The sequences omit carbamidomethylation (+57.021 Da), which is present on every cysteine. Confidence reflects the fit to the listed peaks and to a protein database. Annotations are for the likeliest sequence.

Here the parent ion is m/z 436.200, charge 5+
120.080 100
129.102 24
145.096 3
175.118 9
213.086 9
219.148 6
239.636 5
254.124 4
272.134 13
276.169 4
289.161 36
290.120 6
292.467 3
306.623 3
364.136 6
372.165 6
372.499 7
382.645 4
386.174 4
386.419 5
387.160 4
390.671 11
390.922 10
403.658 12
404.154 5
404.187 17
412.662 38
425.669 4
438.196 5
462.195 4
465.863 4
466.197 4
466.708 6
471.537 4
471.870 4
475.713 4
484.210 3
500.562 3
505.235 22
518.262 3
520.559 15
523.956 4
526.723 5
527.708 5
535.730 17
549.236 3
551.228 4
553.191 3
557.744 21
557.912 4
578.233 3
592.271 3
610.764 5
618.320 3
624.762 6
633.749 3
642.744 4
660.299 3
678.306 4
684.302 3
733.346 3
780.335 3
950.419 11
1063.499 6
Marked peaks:
mz,ion
175.118,y1
289.161,y2
404.187,y3
505.235,y4
618.320,y5
484.210,y8 2+
557.744,y9 2+
276.169,b2
678.306,b6
950.419,b9
475.713,b9 2+
1063.499,b10
780.335,b14 2+
272.134,y2-NH3
386.174,y3-H2O
387.160,y3-NH3
425.669,y7-H2O 2+
660.299,b6-H2O
438.196,b8-H2O 2+
466.708,b9-H2O 2+
120.080,imm F
Leading candidate: FKETGDNTGIFVPDITDNR with a calcium ion in place of two protons (+37.947 Da); the site is not settled (90%)
Source protein: Uncharacterized protein (NVIE_016740, A0A060HS03)

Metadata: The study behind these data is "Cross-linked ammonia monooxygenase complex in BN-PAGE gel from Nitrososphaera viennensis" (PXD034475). Derived from Nitrososphaera viennensis EN76. Membranes from ultracentrifugation, DDM extraction, BN-PAGE; AMO band cut and cross-linked in-gel with DSSO, trypsin digestion; nano-LC (UltiMate 3000 RSLC) on Q Exactive HF-X, with or without FAIMS at CV -40/-55/-70 V. Conditions of this sample: strain: EN76; material: membrane protein complex (ammonia monooxygenase band); treatment: DSSO cross-linking; medium: freshwater medium with ammonium chloride and pyruvate, continuous culture; extract: DDM membrane extract, BN-PAGE band 7. Digested with trypsin. Method used for fragmentation: HCD.